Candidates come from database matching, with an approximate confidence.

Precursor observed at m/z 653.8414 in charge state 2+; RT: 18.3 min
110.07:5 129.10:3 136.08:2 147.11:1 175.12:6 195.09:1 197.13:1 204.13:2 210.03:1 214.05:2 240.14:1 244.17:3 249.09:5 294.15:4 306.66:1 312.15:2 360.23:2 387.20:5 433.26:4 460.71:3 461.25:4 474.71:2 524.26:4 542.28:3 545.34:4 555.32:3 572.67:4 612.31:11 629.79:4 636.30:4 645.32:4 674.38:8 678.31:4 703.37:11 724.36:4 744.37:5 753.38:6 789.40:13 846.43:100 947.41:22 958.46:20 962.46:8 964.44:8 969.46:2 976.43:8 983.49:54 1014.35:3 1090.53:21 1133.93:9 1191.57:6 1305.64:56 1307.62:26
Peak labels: 175.12 is y1; 545.34 is y5; 674.38 is y6; 846.43 is y8; 983.49 is y9; 461.25 is b4; 962.46 is b9; 197.13 is a2; 433.26 is a4; 645.32 is precursor-NH3++; 195.09 is int HG; 110.07 is imm(H)
Proposed peptides:
#1 (-17.03)-QIVHGDETVVAR: 0.99
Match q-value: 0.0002
Measured neutral mass: 1305.668 Da

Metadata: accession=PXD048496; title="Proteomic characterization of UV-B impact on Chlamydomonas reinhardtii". Derived from Chlamydomonas reinhardtii. The study examines how UV-B exposure changes the proteome of the green alga Chlamydomonas reinhardtii, with attention to photoprotection and light-harvesting complex proteins. Cells were exposed to UV-B or kept under a UV-B-blocking filter, both under dim white light, for 16 h, in three biological replicates each. Conditions of this sample: material: cells, membrane-enriched pellet; treatment: UV-B; time: 16 h; medium: High Salt Medium. Enzyme: trypsin. Source instrument: Q Exactive HF.